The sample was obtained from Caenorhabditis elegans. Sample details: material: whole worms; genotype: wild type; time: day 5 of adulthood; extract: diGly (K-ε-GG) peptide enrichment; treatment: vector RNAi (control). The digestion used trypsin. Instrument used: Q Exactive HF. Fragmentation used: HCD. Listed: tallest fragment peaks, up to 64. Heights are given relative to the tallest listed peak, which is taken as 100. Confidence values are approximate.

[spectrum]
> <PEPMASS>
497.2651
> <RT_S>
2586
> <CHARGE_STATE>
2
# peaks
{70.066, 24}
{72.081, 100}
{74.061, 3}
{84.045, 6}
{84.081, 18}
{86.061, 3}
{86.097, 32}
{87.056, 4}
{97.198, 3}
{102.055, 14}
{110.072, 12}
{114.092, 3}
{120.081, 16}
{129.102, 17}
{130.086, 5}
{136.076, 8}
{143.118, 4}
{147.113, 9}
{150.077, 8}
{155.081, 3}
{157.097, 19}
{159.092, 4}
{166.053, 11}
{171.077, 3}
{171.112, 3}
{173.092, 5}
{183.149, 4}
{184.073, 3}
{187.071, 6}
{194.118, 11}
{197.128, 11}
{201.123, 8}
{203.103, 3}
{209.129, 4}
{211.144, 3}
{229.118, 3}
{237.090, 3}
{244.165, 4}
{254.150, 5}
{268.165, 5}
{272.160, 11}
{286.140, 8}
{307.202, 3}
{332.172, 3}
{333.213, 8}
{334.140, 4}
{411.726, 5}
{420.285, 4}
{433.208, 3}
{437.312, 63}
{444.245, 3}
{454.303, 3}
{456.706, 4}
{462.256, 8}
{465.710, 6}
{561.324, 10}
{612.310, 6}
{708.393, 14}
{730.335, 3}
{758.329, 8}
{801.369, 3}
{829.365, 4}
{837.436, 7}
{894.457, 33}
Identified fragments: 72.081 (V immonium) | 84.045 (E-H2O immonium) | 84.081 (K-NH3 immonium) | 102.055 (E immonium) | 120.081 (F immonium) | 129.102 (a2) | 130.086 (y1-NH3) | 147.113 (y1) | 157.097 (b2) | 187.071 (int GE) | 201.123 (int VE-CO) | 229.118 (int VE) | 272.160 (y5-H2O²⁺) | 286.140 (b3) | 333.213 (y3) | 334.140 (int GEF) | 433.208 (b4) | 444.245 (y4-H2O) | 462.256 (y4) | 561.324 (y5) | 708.393 (y6) | 730.335 (b7-H2O) | 837.436 (y7) | 894.457 (y8)
Possible identities: {"VGEFVESVK": "near certain"}
PTMs: none; Formula: C45H72N10O15; Calculated mass: 992.5179 Da; Intensity explained: 53%; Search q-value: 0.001; From protein: Lysosome-Related Organelle protein (lro-1, Q23179); Taxon: Caenorhabditis elegans; Neutral mass: 992.516 Da; Termini: one end was not made by the enzyme